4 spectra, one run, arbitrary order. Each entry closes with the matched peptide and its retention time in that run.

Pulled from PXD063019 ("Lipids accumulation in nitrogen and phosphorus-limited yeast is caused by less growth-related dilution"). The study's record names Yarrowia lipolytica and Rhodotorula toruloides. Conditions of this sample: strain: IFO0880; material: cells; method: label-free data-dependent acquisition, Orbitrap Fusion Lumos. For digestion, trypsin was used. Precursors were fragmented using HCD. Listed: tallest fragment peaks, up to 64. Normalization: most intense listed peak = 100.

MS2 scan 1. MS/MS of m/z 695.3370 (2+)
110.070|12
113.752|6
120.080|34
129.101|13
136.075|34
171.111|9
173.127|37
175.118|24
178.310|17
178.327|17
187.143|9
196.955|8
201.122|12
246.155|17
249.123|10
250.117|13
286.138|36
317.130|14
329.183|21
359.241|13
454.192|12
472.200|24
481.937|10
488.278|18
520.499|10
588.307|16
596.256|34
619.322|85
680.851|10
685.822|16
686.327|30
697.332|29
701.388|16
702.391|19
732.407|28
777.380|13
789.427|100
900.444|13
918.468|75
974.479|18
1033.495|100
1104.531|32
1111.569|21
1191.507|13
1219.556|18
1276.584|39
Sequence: LGDADEGIMELAR (near certain, 99%)
Peak labels: y7 = 789.43; y9 = 1033.50; y5 = 619.32; y8 = 918.47; y12 = 1276.58; b3 = 286.14; y10 = 1104.53; p-H2O^2+ = 686.33; y6 = 732.41; b5 = 472.20; y1 = 175.12; y11 = 1219.56; y4 = 488.28; y2 = 246.16; y3 = 359.24; b5-H2O = 454.19; b2 = 171.11
tR = 65.4 min

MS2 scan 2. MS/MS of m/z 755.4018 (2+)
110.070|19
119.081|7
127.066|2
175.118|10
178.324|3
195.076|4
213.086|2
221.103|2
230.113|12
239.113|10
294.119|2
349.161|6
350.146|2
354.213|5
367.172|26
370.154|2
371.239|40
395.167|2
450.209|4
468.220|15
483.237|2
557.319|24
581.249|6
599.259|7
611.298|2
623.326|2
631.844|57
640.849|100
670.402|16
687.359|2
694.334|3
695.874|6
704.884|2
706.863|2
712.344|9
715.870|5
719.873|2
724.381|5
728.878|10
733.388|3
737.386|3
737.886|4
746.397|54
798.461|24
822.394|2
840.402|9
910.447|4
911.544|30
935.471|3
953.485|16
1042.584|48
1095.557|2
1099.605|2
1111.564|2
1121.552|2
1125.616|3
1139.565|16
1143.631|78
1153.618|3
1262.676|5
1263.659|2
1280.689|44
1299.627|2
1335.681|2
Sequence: TQHTMLQLWPVR (near certain, 99%)
Peak labels: y10^2+ = 640.85; y9 = 1143.63; y10-H2O^2+ = 631.84; p-H2O^2+ = 746.40; y8 = 1042.58; y10 = 1280.69; y3 = 371.24; y7 = 911.54; b3 = 367.17; y6 = 798.46; y4 = 557.32; Imm-H = 110.07; b8 = 953.49; b9 = 1139.57; y5 = 670.40; b4 = 468.22; b2 = 230.11; HT internal = 239.11; y1 = 175.12; b6 = 712.34; b7 = 840.40; b5 = 599.26; b5-H2O = 581.25; y11-H2O^2+ = 695.87; b3-H2O = 349.16; y10-H2O = 1262.68; y3-NH3 = 354.21; b4-H2O = 450.21; b6-H2O = 694.33; b8-H2O = 935.47; y9-H2O = 1125.62; a9 = 1111.56; y11^2+ = 704.88; b11 = 1335.68; HTML internal = 483.24; HT-H2O internal = 221.10; y10-NH3 = 1263.66; b2-NH3 = 213.09; b3-NH3 = 350.15; b9-H2O = 1121.55; b7-H2O = 822.39; HTM internal = 370.15
tR = 68.2 min

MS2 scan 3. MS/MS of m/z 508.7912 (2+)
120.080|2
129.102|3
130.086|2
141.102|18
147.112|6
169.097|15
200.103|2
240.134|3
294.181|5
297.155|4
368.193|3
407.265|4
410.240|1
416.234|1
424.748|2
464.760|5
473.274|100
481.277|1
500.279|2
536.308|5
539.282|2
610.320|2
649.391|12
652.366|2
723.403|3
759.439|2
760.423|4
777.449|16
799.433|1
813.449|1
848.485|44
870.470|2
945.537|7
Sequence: APAQLELFK (near certain, 99%)
Peak labels: y8^2+ = 473.27; y7 = 848.49; a2 = 141.10; y6 = 777.45; b2 = 169.10; y5 = 649.39; y8 = 945.54; y1 = 147.11; y2 = 294.18; y4 = 536.31; y8-NH3^2+ = 464.76; PAQ internal = 297.16; y3 = 407.27; y6-NH3 = 760.42; b3 = 240.13; b4 = 368.19; y1-H2O = 129.10; b7 = 723.40; y1-NH3 = 130.09; PAQLEL internal = 652.37; Imm-F = 120.08; b6 = 610.32; PAQLE internal = 539.28; y6-H2O = 759.44; y7^2+ = 424.75; AQ internal = 200.10; b8 = 870.47; p-NH3^2+ = 500.28; PAQL internal = 410.24; b5 = 481.28; y7-NH3^2+ = 416.23
tR = 60.3 min

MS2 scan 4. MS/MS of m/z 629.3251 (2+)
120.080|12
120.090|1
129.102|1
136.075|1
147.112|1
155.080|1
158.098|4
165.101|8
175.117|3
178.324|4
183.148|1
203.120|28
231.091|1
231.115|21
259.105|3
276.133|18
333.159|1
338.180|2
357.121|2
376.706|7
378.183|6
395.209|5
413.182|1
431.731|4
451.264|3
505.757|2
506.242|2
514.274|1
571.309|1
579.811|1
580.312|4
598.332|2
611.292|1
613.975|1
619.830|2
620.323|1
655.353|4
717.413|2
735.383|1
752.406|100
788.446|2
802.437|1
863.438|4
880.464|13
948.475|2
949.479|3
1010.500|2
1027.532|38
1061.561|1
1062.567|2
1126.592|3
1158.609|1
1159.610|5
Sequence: MVFQPGFIYR (near certain, 99%)
Peak labels: y6 = 752.41; y8 = 1027.53; a2 = 203.12; b2 = 231.12; FQ internal = 276.13; y7 = 880.46; Imm-F = 120.08; y6^2+ = 376.71; b3 = 378.18; y7-NH3 = 863.44; y5 = 655.35; y9 = 1126.59; y1 = 175.12; y3 = 451.26; y8-NH3 = 1010.50; y2 = 338.18; b4 = 506.24; y8-NH3^2+ = 505.76; y4 = 598.33; p-H2O^2+ = 620.32; PG internal = 155.08; Imm-Y = 136.08; y6-NH3 = 735.38; y8^2+ = 514.27
tR = 70.8 min